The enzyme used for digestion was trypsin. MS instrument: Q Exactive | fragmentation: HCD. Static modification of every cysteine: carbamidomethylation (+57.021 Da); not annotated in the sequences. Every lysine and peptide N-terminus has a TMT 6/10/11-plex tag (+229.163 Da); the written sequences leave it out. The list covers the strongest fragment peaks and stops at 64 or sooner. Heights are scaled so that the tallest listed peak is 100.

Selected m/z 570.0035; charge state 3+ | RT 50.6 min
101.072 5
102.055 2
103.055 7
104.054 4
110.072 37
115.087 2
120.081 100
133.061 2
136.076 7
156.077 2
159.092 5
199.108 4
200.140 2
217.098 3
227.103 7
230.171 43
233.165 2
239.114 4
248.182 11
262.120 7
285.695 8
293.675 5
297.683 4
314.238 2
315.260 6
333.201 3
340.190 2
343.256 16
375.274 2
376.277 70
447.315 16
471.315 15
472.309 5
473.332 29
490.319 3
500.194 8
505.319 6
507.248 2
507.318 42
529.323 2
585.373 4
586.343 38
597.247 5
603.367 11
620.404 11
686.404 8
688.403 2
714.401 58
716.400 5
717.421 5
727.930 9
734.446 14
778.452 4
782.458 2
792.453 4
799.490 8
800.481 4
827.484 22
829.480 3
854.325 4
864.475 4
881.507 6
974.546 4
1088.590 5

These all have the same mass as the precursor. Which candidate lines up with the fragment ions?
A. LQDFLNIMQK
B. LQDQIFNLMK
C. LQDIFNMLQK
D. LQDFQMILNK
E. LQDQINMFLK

B (LQDQIFNLMK). Matched fragment ions of the b and y series: 4 for A, 12 for B, 4 for C, 5 for D and 7 for E.

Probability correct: 0.99
Fragment matches:
101.07 → Q immonium
104.05 → M immonium
120.08 → F immonium
230.17 → whole tag
262.12 → internal FN
315.26 → a1
343.26 → b1
376.28 → y1
471.32 → b2
507.32 → y2
586.34 → b3
620.40 → y3
686.40 → a4
714.40 → b4
717.42 → y4-NH3
734.45 → y4
799.49 → a5
827.48 → b5
881.51 → y5
974.55 → b6
1088.59 → b7